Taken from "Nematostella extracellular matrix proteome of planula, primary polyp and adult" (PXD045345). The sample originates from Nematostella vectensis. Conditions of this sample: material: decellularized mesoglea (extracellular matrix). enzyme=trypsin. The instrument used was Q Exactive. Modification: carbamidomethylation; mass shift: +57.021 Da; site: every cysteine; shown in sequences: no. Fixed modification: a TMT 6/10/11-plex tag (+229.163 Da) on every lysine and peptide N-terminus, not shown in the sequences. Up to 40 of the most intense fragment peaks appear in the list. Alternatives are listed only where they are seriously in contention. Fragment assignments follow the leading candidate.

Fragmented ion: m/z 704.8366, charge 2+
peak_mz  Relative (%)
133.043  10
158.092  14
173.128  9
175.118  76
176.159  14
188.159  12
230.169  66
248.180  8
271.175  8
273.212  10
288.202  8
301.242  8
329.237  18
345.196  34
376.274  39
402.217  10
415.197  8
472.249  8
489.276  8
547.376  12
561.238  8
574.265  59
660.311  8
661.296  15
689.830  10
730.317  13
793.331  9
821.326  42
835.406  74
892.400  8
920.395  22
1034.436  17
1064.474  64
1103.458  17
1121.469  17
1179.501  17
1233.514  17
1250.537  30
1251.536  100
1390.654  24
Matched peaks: 133.043 = imm(C(cam)) | 158.092 = y1-NH3+ | 175.118 = y1+ | 230.169 = tag ion | 271.175 = y2-NH3+ | 288.202 = y2+ | 345.196 = b1+ | 402.217 = b2+ | 472.249 = y4-NH3+ | 489.276 = y4+ | 574.265 = b4+ | 661.296 = b5+ | 793.331 = a6+ | 821.326 = b6+ | 835.406 = y7+ | 892.400 = a7+ | 920.395 = b7+ | 1034.436 = b8+ | 1064.474 = y10+ | 1103.458 = b9-H2O+ | 1121.469 = b9+
Best hit: DGGDSCVNSIR [confident]
Formula: C52[13C]4H94N17[15N]O22S
Monoisotopic mass: 1407.6615 Da
Mass error: -2.0 ppm
Share of listed intensity explained: 62%
Cleavages seen: 9 of 10
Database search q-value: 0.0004
Source protein: Lysosomal Pro-X carboxypeptidase (NEMVEDRAFT_v1g120931, A7SJW1)